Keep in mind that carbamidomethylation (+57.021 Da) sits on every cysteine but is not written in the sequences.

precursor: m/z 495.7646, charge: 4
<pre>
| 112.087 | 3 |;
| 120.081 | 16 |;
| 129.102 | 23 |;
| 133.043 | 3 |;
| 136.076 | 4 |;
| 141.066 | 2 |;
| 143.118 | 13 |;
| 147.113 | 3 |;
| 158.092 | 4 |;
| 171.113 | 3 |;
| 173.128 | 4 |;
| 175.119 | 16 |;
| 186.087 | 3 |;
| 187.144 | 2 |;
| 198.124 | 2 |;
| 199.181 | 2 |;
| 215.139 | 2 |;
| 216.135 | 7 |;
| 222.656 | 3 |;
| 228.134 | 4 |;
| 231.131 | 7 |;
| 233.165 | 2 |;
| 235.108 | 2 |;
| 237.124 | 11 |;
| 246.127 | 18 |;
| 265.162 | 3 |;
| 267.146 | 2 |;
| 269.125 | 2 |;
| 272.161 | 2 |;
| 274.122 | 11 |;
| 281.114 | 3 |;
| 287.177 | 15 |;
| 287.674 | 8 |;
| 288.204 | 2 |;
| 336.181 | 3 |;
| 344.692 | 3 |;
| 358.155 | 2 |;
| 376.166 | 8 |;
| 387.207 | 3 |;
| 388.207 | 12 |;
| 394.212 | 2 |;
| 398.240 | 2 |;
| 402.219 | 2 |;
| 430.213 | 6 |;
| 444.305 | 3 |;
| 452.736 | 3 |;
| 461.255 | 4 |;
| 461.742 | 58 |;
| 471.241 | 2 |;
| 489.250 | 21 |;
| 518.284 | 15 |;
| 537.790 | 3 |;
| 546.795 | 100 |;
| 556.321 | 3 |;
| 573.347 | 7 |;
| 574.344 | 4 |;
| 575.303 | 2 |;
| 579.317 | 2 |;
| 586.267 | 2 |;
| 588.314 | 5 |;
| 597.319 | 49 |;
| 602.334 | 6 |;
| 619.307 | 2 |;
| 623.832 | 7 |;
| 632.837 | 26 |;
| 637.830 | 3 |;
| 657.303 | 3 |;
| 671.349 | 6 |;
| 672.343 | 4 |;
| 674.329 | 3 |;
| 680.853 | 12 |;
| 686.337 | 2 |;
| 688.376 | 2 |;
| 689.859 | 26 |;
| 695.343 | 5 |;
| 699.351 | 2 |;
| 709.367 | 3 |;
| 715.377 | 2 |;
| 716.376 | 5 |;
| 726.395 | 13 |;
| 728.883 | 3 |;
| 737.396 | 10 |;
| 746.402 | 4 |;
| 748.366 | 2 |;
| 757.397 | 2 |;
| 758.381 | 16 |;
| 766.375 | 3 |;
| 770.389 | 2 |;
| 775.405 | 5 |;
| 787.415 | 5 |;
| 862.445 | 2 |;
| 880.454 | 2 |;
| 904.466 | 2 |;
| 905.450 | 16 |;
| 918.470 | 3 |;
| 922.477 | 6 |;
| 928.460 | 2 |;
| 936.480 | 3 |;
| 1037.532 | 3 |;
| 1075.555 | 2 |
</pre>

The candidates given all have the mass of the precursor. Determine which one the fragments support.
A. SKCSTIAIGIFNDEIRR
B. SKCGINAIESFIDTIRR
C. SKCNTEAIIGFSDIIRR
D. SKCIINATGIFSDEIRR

Answer: D, SKCIINATGIFSDEIRR. The counts of b and y ions that match are 11 for A, 5 for B, 5 for C and 24 for D.

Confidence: confident
Marked peaks:
175.119,y_1
444.305,y_3
222.656,y_3++
573.347,y_4
287.177,y_4++
688.376,y_5
344.692,y_5++
775.405,y_6
388.207,y_6++
922.477,y_7
461.742,y_7++
518.284,y_8++
546.795,y_9++
597.319,y_10++
632.837,y_11++
689.859,y_12++
746.402,y_13++
216.135,b_2
376.166,b_3
489.250,b_4
602.334,b_5
716.376,b_6
787.415,b_7
394.212,b_7++
158.092,y_1-NH3
556.321,y_4-NH3
671.349,y_5-NH3
336.181,y_5-NH3++
757.397,y_6-H2O
758.381,y_6-NH3
904.466,y_7-H2O
905.450,y_7-NH3
452.736,y_7-H2O++
1075.555,y_9-NH3
537.790,y_9-H2O++
588.314,y_10-H2O++
623.832,y_11-H2O++
680.853,y_12-H2O++
737.396,y_13-H2O++
198.124,b_2-H2O
358.155,b_3-H2O
471.241,b_4-H2O
699.351,b_6-NH3
770.389,b_7-NH3
928.460,b_9-NH3
637.830,b_12-H2O++
695.343,b_13-H2O++
461.255,a_4
574.344,a_5
143.118,internal-GI-CO
171.113,internal-GI
186.087,internal-NA
228.134,internal-IN
235.108,internal-FS
246.127,internal-CI-CO
272.161,internal-TGI
274.122,internal-CI
387.207,internal-CII
402.219,internal-KCI
112.087,imm(R-NH3)
120.081,imm(F)
133.043,imm(C(cam))
287.674,y_4++ 13C
672.343,y_5-NH3 13C